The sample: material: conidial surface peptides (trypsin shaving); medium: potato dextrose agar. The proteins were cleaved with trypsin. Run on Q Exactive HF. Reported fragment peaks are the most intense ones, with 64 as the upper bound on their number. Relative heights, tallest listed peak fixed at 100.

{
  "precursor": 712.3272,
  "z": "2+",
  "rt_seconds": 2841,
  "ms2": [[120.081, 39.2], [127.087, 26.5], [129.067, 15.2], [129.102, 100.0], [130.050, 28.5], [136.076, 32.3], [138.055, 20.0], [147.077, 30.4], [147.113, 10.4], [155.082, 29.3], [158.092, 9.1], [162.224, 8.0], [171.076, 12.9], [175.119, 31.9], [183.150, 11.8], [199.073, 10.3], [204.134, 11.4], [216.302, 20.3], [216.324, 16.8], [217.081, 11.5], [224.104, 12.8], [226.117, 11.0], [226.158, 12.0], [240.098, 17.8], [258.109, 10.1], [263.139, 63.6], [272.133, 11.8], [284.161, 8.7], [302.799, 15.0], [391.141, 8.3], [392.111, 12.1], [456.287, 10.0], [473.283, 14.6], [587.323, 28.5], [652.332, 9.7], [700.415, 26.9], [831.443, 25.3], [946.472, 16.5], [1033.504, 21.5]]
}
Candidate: SSTDSDMLNALNR
Conf.: 0.99
Modified residues: none
Calculated monoisotopic mass: 1422.6409 Da
Error: -0.7 ppm
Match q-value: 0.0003
Residues whose order the peaks leave open: S1-D4, A10-N12
Fragment matches:
m/z 147.08: a2
m/z 158.09: y1-NH3
m/z 175.12: y1
m/z 258.11: b3-H2O
m/z 272.13: y2-NH3
m/z 391.14: b4
m/z 473.28: y4
m/z 587.32: y5
m/z 700.42: y6
m/z 831.44: y7
m/z 946.47: y8
m/z 1033.50: y9